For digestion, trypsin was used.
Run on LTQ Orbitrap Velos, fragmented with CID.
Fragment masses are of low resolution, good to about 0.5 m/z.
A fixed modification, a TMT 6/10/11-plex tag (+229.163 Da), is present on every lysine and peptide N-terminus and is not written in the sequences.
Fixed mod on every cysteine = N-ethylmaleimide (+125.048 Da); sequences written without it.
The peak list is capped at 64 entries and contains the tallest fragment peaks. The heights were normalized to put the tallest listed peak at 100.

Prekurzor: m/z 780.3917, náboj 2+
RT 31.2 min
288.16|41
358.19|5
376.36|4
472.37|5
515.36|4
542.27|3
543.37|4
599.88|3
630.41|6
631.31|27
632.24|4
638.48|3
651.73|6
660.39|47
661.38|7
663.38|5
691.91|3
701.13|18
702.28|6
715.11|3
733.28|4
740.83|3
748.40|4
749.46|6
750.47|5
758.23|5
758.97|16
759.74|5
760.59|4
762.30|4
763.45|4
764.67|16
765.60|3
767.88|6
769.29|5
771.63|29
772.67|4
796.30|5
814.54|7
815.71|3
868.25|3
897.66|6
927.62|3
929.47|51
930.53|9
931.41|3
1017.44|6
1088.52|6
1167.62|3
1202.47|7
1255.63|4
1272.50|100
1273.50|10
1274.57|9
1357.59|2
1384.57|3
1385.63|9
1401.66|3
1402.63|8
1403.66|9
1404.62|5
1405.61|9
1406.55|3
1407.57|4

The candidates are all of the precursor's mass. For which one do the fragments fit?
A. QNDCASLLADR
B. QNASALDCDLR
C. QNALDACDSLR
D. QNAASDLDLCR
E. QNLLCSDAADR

The answer is B.

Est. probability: 0.99
Peak labels:
| m/z | ion |
|---|---|
| 288.16 | y2 +LR |
| 631.31 | y4 +CD |
| 1017.44 | y8 |
| 1088.52 | y9 +A |
| 1202.47 | y10 +N |
| 358.19 | b1 +Q |
| 472.37 | b2 +N |
| 543.37 | b3 +A |
| 630.41 | b4 +S |
| 814.54 | b6 +AL |
| 929.47 | b7 +D |
| 1272.50 | b9 +CD |
| 1385.63 | b10 +L |
| 515.36 | a3 |
| 1357.59 | a10 |
| 771.63 | precursor-18^2 |
| 632.24 | y4 13C |
| 815.71 | b6 13C |
| 1273.50 | b9 13C |